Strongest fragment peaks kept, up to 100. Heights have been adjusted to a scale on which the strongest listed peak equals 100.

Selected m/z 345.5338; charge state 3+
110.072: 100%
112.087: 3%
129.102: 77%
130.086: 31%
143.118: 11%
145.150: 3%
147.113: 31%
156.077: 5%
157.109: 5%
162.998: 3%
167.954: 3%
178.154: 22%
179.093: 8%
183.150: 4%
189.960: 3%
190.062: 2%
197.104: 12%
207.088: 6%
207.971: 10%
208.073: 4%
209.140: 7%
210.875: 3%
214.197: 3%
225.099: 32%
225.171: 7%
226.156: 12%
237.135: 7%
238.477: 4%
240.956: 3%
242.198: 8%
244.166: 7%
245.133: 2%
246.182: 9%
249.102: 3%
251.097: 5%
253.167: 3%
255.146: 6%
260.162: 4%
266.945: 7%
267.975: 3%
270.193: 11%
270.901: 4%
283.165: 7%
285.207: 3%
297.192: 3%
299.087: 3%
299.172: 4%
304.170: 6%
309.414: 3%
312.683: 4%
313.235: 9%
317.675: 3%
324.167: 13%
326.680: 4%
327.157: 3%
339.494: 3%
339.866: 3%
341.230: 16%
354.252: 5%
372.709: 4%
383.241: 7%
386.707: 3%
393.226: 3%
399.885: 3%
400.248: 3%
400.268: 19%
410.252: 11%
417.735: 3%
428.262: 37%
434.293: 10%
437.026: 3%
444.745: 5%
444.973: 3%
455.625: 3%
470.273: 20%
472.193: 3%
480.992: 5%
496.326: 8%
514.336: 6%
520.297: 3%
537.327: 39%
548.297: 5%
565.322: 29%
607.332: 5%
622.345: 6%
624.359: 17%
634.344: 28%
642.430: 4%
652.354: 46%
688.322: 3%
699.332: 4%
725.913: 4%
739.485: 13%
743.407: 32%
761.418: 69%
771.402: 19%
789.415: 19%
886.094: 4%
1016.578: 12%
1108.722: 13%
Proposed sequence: RIASHSHVK [confident, 99%]
Elemental formula: C44H75N17O12 | Theoretical neutral mass: 1033.5781 Da | Mass error: +1.4 ppm | Bonds covered: 7 of 8 | Protein: RuvB-like 1 (RUVBL1, Q9Y265)
Identified fragments: 110.07 -> Imm-H; 112.09 -> Imm-R-NH3; 129.10 -> y1-H2O; 130.09 -> y1-NH3; 147.11 -> y1; 197.10 -> internal-SH-CO; 207.09 -> internal-SH-H2O; 209.14 -> internal-HV-CO; 225.10 -> internal-SH; 237.14 -> internal-HV; 242.20 -> a2; 246.18 -> y2; 253.17 -> b2-NH3; 270.19 -> b2; 283.17 -> b5(2+); 304.17 -> y5(2+); 313.24 -> a3; 317.68 -> b6-H2O(2+); 324.17 -> internal-SHV; 326.68 -> b6(2+); 341.23 -> b3; 383.24 -> y3; 400.27 -> a4; 410.25 -> b4-H2O; 428.26 -> b4; 444.75 -> b8(2+); 470.27 -> y4; 537.33 -> a5; 548.30 -> b5-NH3; 565.32 -> b5; 607.33 -> y5; 624.36 -> a6; 634.34 -> b6-H2O; 652.35 -> b6; 761.42 -> a7; 771.40 -> b7-H2O; 789.42 -> b7

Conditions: Species of origin: Homo sapiens. The sample: strain: ECN90 beta-cell line; material: pancreatic beta cells; treatment: interferon-alpha; fraction: even HPLC fractions pool. Note that the peptides were measured with no protease digestion. Measurements were performed with Q Exactive HF as the instrument.